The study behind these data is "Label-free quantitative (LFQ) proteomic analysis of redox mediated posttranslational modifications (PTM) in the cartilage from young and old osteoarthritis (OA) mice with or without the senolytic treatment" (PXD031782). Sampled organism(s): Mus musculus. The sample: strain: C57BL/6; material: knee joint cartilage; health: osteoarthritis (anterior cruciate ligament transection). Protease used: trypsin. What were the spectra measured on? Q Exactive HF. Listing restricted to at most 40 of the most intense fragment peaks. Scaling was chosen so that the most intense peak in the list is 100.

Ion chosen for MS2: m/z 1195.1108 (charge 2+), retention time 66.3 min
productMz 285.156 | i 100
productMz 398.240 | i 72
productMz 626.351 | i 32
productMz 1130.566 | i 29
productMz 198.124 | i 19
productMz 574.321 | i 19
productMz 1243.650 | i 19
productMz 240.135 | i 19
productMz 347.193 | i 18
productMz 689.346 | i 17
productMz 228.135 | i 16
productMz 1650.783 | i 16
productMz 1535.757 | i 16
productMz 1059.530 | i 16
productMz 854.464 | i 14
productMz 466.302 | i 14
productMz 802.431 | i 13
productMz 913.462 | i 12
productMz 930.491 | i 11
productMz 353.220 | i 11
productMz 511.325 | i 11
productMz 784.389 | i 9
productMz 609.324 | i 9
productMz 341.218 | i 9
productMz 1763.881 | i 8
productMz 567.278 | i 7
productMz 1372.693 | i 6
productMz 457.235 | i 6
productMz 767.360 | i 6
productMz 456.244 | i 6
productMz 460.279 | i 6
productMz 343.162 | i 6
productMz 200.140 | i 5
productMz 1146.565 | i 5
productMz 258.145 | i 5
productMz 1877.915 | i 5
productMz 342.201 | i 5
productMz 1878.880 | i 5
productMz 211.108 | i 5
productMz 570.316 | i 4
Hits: {"(+57.02)-LNLLDLDYELAEQLDNIAEK": "more likely than not"}
Measured neutral mass: 2388.207 Da
Peak identities: 200.140 -> int NL-CO; 228.135 -> int NL; 258.145 -> y2-H2O; 285.156 -> b2; 341.218 -> int NLL; 342.201 -> int LLD; 343.162 -> int LDN; 347.193 -> y3; 398.240 -> b3; 456.244 -> int NLLD; 460.279 -> y4; 511.325 -> b4; 574.321 -> y5; 609.324 -> b5-NH3; 626.351 -> b5; 689.346 -> y6; 802.431 -> y7; 854.464 -> b7; 913.462 -> y8-NH3; 930.491 -> y8; 1059.530 -> y9; 1130.566 -> y10; 1146.565 -> b9; 1243.650 -> y11; 1372.693 -> y12; 1535.757 -> y13; 1650.783 -> y14; 1763.881 -> y15; 1878.880 -> y16